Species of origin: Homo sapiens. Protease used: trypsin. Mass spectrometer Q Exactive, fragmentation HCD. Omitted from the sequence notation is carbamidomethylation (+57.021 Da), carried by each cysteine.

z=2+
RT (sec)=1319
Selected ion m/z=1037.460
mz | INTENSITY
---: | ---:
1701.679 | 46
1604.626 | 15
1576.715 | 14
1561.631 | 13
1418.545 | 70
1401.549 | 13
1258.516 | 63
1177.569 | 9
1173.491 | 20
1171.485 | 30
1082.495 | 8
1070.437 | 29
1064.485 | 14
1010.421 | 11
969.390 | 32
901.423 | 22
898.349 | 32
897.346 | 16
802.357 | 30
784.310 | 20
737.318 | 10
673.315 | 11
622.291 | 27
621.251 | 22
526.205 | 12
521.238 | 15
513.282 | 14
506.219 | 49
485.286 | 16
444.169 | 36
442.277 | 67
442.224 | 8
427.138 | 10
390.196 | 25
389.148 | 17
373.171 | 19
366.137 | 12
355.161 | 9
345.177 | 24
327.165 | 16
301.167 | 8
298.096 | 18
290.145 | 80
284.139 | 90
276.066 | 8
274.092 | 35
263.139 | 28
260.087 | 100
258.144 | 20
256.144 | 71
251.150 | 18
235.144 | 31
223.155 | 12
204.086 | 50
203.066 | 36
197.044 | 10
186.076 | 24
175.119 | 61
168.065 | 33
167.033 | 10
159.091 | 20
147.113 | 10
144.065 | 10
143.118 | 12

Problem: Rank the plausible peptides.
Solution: VYLHCEVYLCDTMNEK
Assignment confidence: 99%

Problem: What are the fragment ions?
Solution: 147.113 y_1, 390.196 y_3, 521.238 y_4, 622.291 y_5, 737.318 y_6, 897.346 y_7, 1010.421 y_8, 1173.491 y_9, 1561.631 y_12, 263.139 b_2, 513.282 b_4, 673.315 b_5, 802.357 b_6, 901.423 b_7, 1064.485 b_8, 1177.569 b_9, 258.144 y_2-H2O, 373.171 y_3-NH3, 235.144 a_2, 485.286 a_4, 389.148 internal CEV, 427.138 internal HCE, 526.205 internal HCEV

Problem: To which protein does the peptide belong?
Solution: Uromodulin (UMOD, P07911), residues 562 to 577.